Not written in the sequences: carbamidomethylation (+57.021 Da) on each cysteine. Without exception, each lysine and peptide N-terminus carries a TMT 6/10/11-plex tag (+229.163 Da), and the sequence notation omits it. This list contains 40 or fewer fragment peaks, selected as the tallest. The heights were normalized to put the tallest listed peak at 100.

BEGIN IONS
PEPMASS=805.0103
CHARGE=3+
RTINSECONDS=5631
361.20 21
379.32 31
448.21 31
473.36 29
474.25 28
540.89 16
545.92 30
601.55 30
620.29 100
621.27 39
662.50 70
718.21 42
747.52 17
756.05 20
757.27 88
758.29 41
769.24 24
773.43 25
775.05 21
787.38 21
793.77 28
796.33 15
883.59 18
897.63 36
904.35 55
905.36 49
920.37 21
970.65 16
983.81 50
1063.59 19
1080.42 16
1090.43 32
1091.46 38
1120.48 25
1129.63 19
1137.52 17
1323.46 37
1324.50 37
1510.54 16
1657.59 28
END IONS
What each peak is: 448.21 (y(3)) | 620.29 (y(5)) | 757.27 (y(6)) | 379.32 (y(6)^2) | 904.35 (y(7)) | 1090.43 (y(8)) | 545.92 (y(8)^2) | 747.52 (y(11)^2) | 970.65 (y(15)^2) | 361.20 (b(1)) | 920.37 (b(6)) | 1080.42 (b(7)) | 540.89 (b(7)^2) | 1323.46 (b(9)) | 662.50 (b(9)^2) | 897.63 (b(12)^2) | 983.81 (b(14)^2) | 1063.59 (b(15)^2) | 621.27 (y(5) 13C) | 758.29 (y(6) 13C) | 1324.50 (b(9) 13C)
Sequence: MIGCDNCNEWFHGDCIR (very high, 99%)
Mods: only the fixed ones; Calculated monoisotopic mass: 2412.0071 Da; Intensity explained: 62%; Backbone bonds with an ion: 10 of 16; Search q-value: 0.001; Species: Homo sapiens; Observed mass: 2412.009 Da; Order taken from the database: G3-N6, N8-E9, G13-D14, I16-R17

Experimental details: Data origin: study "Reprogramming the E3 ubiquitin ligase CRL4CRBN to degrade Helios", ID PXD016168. Biological source: Homo sapiens. Sample conditions: run type: fraction series; strain: Jurkat; material: cells; health: T-cell acute lymphoblastic leukemia cell line; time: 4 hours; tmt channels: vehicle (DMSO) x3, ALV1 1 µM, ALV2 1 µM; fraction: 4. Digestion of the proteins employed trypsin. For these measurements the instrument was Orbitrap Fusion Lumos and fragmentation was done by CID. Fragment m/z values are accurate only to about 0.5.